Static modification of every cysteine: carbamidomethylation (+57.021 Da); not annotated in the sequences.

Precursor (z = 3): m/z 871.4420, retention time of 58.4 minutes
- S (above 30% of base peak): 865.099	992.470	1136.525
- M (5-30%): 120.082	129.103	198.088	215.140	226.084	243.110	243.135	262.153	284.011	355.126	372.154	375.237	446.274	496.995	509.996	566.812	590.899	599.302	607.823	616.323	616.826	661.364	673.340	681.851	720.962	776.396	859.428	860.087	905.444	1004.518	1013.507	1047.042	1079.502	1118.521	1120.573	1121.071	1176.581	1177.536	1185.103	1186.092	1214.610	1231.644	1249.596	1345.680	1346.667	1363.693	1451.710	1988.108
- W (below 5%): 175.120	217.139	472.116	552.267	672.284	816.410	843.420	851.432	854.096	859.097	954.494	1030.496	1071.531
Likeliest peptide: ALNTAQFAKSLAM(ox)LGSSEDNTALSR, probability 99%
Calculated mass: 2611.2912 Da; Error: +5.0 ppm; Cleavages seen: 13 of 24; Protein's organism: Homo sapiens; Order not shown by the fragments: A1-L2, N3-A5, Q6-M13, N20-T21
Peak labels:
175.120	y1+
262.153	y2+
375.237	y3+
446.274	y4+
661.364	y6+
776.396	y7+
905.444	y8+
992.470	y9+
1079.502	y10+
1136.525	y11+
1249.596	y12+
1071.531	y20++
1214.610	y23++
1118.521	y11-H2O+
120.082	immonium F

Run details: The sample originates from Homo sapiens. These are HCD spectra.